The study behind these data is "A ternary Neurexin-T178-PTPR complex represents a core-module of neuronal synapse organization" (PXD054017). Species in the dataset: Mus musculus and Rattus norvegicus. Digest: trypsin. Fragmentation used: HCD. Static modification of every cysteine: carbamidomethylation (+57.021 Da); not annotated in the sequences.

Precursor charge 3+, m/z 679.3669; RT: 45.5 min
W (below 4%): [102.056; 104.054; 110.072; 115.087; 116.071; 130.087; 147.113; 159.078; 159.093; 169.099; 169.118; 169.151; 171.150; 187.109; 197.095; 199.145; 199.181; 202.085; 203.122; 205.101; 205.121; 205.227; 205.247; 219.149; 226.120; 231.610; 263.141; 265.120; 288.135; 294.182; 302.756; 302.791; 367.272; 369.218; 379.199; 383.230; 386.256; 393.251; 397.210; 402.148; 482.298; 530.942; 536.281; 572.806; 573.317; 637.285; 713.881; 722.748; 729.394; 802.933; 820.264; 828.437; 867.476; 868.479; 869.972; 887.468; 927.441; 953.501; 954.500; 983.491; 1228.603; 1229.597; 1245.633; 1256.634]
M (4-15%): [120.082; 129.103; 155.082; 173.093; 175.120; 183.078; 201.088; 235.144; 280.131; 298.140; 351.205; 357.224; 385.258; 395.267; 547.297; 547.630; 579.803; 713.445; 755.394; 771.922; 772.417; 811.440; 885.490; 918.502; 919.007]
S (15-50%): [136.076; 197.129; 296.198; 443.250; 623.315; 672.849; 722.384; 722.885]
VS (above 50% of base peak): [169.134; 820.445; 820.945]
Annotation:
y1 +R: 175.120
y3 +PL: 385.258
y6 +TAR: 713.445
y6++: 357.224
y8 +GD: 885.490
y8++: 443.250
y10++ +AD: 536.281
y11++ +S: 579.803
y12 +S: 1245.633
y12++: 623.315
y13++ +V: 672.849
y14++ +V: 722.384
y15++ +V: 771.922
y16++ +P: 820.445
y17++ +V: 869.972
y18++ +P: 918.502
b2 +EA: 201.088
b3 +P: 298.140
b4 +V: 397.210
y7-NH3: 811.440
y8-H2O: 867.476
y8-NH3: 868.479
y9-NH3: 983.491
y12-NH3: 1228.603
y14-NH3++: 713.881
b2-H2O: 183.078
b3-H2O: 280.131
b4-H2O: 379.199
a1: 102.056
a2: 173.093
SA internal: 159.078
AP internal: 169.099
PV-CO internal: 169.134
VV-CO internal: 171.150
VS internal: 187.109
PV internal: 197.129
VV internal: 199.145
PVP internal: 294.182
VPV internal: 296.198
PVPV internal: 393.251
VPVV internal: 395.267
PVVVS internal: 482.298
y14++ isotope: 722.885
y15++ isotope: 772.417
y16++ isotope: 820.945
y18++ isotope: 919.007
y12-NH3 isotope: 1229.597
Top candidate: EAPVPVVVSSADGDTARPLR
Confidence: confident, 99%
Mods: none
Formula: C87H146N26O30
Precursor error: +4.4 ppm
Backbone bonds with an ion: 13 of 19
Measured neutral mass: 2035.079 Da
Order taken from the database: E1-A2, A11-D12, G13-D14, T15-R17, P18-L19